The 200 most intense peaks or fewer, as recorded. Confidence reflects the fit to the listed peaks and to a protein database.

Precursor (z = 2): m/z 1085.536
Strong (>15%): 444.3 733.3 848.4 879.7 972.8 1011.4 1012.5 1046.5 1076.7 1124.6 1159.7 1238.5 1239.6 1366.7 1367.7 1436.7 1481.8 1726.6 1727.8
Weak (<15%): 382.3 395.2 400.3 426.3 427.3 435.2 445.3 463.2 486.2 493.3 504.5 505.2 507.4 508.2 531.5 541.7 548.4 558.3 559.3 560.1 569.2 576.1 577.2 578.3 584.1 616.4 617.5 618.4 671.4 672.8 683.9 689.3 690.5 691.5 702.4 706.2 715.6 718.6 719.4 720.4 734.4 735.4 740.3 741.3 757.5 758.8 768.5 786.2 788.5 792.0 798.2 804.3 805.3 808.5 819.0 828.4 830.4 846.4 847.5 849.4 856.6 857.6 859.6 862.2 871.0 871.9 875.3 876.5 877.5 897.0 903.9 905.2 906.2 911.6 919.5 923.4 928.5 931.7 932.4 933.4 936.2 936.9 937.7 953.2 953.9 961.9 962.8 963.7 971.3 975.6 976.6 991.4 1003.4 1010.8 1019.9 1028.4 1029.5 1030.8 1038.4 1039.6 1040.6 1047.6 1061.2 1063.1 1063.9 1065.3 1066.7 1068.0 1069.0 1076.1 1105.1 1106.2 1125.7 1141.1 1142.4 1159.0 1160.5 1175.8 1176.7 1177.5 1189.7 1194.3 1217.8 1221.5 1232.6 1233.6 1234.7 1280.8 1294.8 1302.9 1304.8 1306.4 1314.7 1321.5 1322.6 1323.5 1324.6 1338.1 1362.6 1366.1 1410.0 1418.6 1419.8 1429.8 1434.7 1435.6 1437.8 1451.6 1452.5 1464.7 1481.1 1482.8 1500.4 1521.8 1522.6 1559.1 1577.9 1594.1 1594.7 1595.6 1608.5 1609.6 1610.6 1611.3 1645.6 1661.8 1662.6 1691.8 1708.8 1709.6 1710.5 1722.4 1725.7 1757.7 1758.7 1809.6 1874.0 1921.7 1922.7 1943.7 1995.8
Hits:
1. ILADYIDKNIYEC(cam)DPTAR (99%)
Modified residues: carbamidomethylation on C13
Backbone bonds with an ion: 11 of 17
Protein: Pyruvate, phosphate dikinase (ppdK, A0A136WJ78)
Species: Anaerotignum neopropionicum
Precursor neutral mass: 2169.057 Da
Matched peaks: 444.3 [y4], 719.4 [y6], 848.4 [y7], 1011.4 [y8], 1124.6 [y9], 1238.5 [y10], 1366.7 [y11], 1481.8 [y12], 1594.7 [y13], 1757.7 [y14], 879.7 [y14++], 972.8 [y16++], 804.3 [b7], 932.4 [b8], 1046.5 [b9], 1159.7 [b10], 1322.6 [b11], 1451.6 [b12], 1726.6 [b14], 426.3 [y4-H2O], 702.4 [y6-NH3], 830.4 [y7-H2O], 1464.7 [y12-NH3], 558.3 [b5-H2O], 1434.7 [b12-NH3], 1708.8 [b14-H2O], 1076.7 [prec-H2O++], 445.3 [y4 isotope], 720.4 [y6 isotope], 805.3 [b7 isotope], 849.4 [y7 isotope], 933.4 [b8 isotope], 1012.5 [y8 isotope], 1047.6 [b9 isotope], 1125.7 [y9 isotope], 1160.5 [b10 isotope], 1239.6 [y10 isotope], 1323.5 [b11 isotope], 1367.7 [y11 isotope], 1452.5 [b12 isotope], 1482.8 [y12 isotope], 1595.6 [y13 isotope], 1727.8 [b14 isotope], 1758.7 [y14 isotope]

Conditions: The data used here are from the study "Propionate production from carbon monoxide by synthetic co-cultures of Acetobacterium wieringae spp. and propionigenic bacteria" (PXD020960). Species in the dataset: Acetobacterium wieringae and Anaerotignum neopropionicum DSM 3847. Recorded for this sample: strain: Acetobacterium wieringae strain JM + Anaerotignum neopropionicum DSM 3847; material: cell pellet; treatment: carbon monoxide with 20 mM acetate; medium: basal medium with 1 mM formate, 0.1 g/L yeast extract, 20 mM acetate, CO/N2/CO2 (50:30:20) headspace; time: day 15; extract: SDS lysate, in-gel trypsin digest; fraction: gel slice 1. The peptides come from proteins digested with trypsin. Tandem mass spectra were obtained on LTQ Orbitrap by means of CID fragmentation. MS2 resolution: low (0.5 m/z tolerance).